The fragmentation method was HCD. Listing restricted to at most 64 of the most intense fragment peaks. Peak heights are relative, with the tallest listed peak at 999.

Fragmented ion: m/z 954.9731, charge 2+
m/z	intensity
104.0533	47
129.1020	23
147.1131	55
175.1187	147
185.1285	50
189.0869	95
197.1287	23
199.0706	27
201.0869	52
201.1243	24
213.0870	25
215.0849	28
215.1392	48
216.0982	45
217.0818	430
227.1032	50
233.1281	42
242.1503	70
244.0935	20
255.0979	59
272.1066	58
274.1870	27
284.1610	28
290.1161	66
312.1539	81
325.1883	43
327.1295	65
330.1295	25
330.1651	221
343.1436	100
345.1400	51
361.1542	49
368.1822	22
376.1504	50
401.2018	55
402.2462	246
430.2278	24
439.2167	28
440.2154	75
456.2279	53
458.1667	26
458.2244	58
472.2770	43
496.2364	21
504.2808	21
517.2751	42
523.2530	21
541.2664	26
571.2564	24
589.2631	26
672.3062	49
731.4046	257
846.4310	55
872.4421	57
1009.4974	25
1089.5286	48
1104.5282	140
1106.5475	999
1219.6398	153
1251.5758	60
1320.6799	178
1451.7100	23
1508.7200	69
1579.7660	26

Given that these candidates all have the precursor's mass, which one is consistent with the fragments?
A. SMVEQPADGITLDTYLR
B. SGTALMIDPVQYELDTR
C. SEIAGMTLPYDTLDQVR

C - SEIAGMTLPYDTLDQVR. b and y ions with a match: 2 for A, 3 for B and 17 for C.

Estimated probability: 99%
Fragment annotation:
y9: 1106.5475
b2: 217.0818
y6: 731.4046
y3: 402.2462
b3: 330.1651
y11: 1320.6799
y10: 1219.6398
y1: 175.1187
a2: 189.0869
b3-H2O: 312.1539
b5-H2O: 440.2154
int. IAG: 242.1503
int. GMT: 290.1161
b5: 458.2244
int. GMT-H2O: 272.1066
b4: 401.2018
y7: 846.4310
int. PYD: 376.1504
int. IA: 185.1285
b7-H2O: 672.3062
int. AGMT: 361.1542
int. TL: 215.1392
y9-NH3: 1089.5286
imm M: 104.0533
int. DQ-CO: 216.0982
y4: 517.2751
y2: 274.1870
b2-H2O: 199.0706
b6: 589.2631
y14: 1579.7660
y8: 1009.4974
a5: 430.2278
b6-H2O: 571.2564
y12: 1451.7100
int. TL-H2O: 197.1287
int. DQ: 244.0935